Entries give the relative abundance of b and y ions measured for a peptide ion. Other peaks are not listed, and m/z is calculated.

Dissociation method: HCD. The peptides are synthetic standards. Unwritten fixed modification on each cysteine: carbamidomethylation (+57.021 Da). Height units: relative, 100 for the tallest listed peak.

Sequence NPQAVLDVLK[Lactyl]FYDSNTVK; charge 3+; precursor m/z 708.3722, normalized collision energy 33
147.113	18	y1
212.103	5	b2
246.181	6	y2
340.162	12	b3
347.229	10	y3
411.199	24	b4
461.272	10	y4
510.267	37	b5
548.304	35	y5
587.293	5	y9²⁺
623.351	16	b6
663.331	48	y6
738.378	42	b7
826.394	78	y7
837.446	63	b8
950.531	33	b9
973.463	100	y8
1150.647	3	b10
1173.579	33	y9
1286.663	5	y10

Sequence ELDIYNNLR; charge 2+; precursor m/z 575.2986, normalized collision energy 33
175.119	20	y1
243.134	8	b2
288.203	4	y2
358.161	8	b3
402.246	7	y3
516.289	32	y4
679.352	100	y5
792.436	23	y6
907.463	59	y7
1020.547	1	y8

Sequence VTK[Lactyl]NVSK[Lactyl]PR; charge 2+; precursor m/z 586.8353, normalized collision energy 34
175.119	15	y1
201.123	9	b2
258.145	6	b4²⁺
272.172	30	y2
351.195	1	b6²⁺
401.239	4	b3
472.288	15	y3
486.777	10	y7²⁺
515.282	8	b4
537.301	3	y8²⁺
559.320	78	y4
614.351	3	b5
658.388	40	y5
772.431	100	y6
901.499	6	b7
972.547	48	y7
1073.595	10	y8

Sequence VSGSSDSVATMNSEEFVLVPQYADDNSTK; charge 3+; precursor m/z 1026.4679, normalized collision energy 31
147.113	6	y1
187.108	2	b2
225.121	1	y4²⁺
244.129	9	b3
248.160	1	y2
331.161	4	b4
335.193	4	y3
449.235	6	y4
521.228	1	y9²⁺
533.220	4	b6
564.262	5	y5
569.754	30	y10²⁺
619.288	3	y11²⁺
620.252	2	b7
679.289	6	y6
719.321	13	b8
725.365	2	y13²⁺
750.326	5	y7
790.358	11	b9
891.405	3	b10
913.390	13	y8
927.941	2	y16²⁺
1022.446	7	b11
1028.479	1	y18²⁺
1041.448	2	y9
1136.489	1	b12
1138.501	100	y10
1229.576	1	y22²⁺
1237.570	16	y11
1273.092	1	y23²⁺
1350.654	13	y12
1352.563	3	b14
1449.722	3	y13
1481.606	7	b15
1628.674	2	b16
1725.833	1	y15
1939.895	1	b19